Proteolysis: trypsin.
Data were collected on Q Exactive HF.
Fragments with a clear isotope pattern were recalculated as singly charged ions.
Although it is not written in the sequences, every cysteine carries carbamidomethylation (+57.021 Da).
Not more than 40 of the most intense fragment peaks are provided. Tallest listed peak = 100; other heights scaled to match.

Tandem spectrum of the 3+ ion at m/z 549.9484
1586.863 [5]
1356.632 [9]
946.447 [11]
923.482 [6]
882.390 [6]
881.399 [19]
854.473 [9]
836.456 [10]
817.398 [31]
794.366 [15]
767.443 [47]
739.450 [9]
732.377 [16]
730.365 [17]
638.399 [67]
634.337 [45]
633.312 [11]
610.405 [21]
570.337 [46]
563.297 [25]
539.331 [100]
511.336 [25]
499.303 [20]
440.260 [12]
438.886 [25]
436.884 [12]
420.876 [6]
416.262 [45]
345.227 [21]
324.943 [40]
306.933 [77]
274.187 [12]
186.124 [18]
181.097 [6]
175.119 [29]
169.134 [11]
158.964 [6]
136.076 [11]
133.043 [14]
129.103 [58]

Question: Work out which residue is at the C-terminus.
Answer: The residue is arginine (R).

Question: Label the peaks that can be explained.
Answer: 175.119 = y1, 274.187 = y2, 345.227 = y3, 416.262 = y4, 563.297 = y5, 634.337 = y6, 794.366 = y7, 881.399 = y8, 440.260 = b4, 539.331 = b5, 638.399 = b6, 767.443 = b7, 854.473 = b8, 499.303 = y5-CH4SO, 570.337 = y6-CH4SO, 730.365 = y7-CH4SO, 817.398 = y8-CH4SO, 946.447 = y9-CH4SO, 836.456 = b8-H2O, 1356.632 = b13-H2O, 511.336 = a5, 610.405 = a6, 739.450 = a7, 133.043 = immonium C(cam)

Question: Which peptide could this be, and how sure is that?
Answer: RPVSVVESCAM[Oxidation]AAVR
ID confidence: 99%

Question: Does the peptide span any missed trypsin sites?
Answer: Missed cleavages: none.

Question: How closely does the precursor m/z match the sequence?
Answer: Calculated m/z 549.9484 implies an error of +0.1 ppm.

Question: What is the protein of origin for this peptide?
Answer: Pyruvate kinase (BJF96_g1219, A0A2J8CF38), residues 387 to 401.

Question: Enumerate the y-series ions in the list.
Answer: y1, y2, y3, y4, y5, y6, y7 and y8.